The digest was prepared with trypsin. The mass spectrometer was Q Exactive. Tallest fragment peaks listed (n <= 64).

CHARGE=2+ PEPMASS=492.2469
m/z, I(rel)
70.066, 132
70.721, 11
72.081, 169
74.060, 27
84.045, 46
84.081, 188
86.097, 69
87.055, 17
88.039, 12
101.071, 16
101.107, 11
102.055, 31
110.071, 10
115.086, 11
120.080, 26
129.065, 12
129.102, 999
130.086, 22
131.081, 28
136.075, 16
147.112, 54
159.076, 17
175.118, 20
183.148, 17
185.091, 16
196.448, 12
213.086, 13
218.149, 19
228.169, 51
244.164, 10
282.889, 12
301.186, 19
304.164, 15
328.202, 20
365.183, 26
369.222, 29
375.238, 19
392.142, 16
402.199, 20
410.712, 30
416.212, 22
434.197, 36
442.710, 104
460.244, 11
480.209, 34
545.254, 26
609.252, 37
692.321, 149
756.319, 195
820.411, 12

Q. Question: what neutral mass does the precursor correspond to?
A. The m/z less the proton mass (1.00728), all multiplied by 2, is 982.479 Da.

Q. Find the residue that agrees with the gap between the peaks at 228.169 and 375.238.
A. A difference of 147.069 is observed; it matches phenylalanine (F), residue mass 147.068.

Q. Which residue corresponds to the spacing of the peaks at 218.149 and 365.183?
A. gap=147.034; residue=methionine (M) with oxidation; residue mass=147.035

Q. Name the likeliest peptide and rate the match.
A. {"VKFEDM(ox)AK": "99%"}

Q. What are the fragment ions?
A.
72.081	Imm-V
84.045	Imm-E-H2O
84.081	Imm-K-NH3
88.039	Imm-D
101.107	Imm-K
102.055	Imm-E
120.080	Imm-F
129.102	y1-H2O
130.086	y1-NH3
147.112	y1
218.149	y2
228.169	b2
301.186	y3-CH4SO
365.183	y3
375.238	b3
392.142	FED internal
410.712	y7-CH4SO^2
416.212	y4-CH4SO
434.197	y7-NH3^2
442.710	y7^2
460.244	precursor-CH4SO^2
480.209	y4
545.254	y5-CH4SO
609.252	y5
692.321	y6-CH4SO
756.319	y6
820.411	y7-CH4SO

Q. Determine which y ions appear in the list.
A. y1, y2, y3, y4, y5, y6 and y7.